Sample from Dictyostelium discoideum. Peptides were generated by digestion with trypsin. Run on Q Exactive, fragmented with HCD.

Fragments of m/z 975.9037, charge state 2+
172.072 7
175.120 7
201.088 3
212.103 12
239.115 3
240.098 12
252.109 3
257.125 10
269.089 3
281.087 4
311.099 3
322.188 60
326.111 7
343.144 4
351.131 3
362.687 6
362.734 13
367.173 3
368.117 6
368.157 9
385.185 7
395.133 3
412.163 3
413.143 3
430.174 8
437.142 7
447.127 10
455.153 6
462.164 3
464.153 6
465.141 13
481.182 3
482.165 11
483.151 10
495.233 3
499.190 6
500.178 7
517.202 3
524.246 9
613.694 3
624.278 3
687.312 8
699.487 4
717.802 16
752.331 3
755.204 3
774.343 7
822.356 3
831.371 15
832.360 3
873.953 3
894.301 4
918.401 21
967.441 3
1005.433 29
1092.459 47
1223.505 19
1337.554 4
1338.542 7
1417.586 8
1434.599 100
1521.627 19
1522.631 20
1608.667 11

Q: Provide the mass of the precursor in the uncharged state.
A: 1949.793 Da. Working: subtract the proton mass 1.00728 from the m/z, then multiply by 2.

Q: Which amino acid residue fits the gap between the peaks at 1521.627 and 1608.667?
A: That is a gap of 87.040, so it matches serine (S) (residue mass 87.032).

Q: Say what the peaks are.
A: y1 +R = 175.120; y2 +F = 322.188; y4 +SD = 524.246; y5 +Y = 687.312; y6 +S = 774.343; y7 +G = 831.371; y8 +S = 918.401; y9 +S = 1005.433; y10 +S = 1092.459; y11 +M = 1223.505; y12 +N = 1337.554; y13 +P = 1434.599; y13++ = 717.802; y14 +S = 1521.627; y15 +S = 1608.667; b2 +GN = 172.072; b5 +GNS = 430.174; b6 +S = 517.202; y13-NH3 = 1417.586; b4-NH3 = 326.111; b5-H2O = 412.163; b5-NH3 = 413.143; b6-H2O = 499.190; b6-NH3 = 500.178; PN internal = 212.103; PNM internal = 343.144; y14 13C = 1522.631

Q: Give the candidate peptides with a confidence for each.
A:
* GNGNSSPNMSSSGSYSDFR (0.99)

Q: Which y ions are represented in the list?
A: y1, y2, y4, y5, y6, y7, y8, y9, y10, y11, y12, y13, y14 and y15.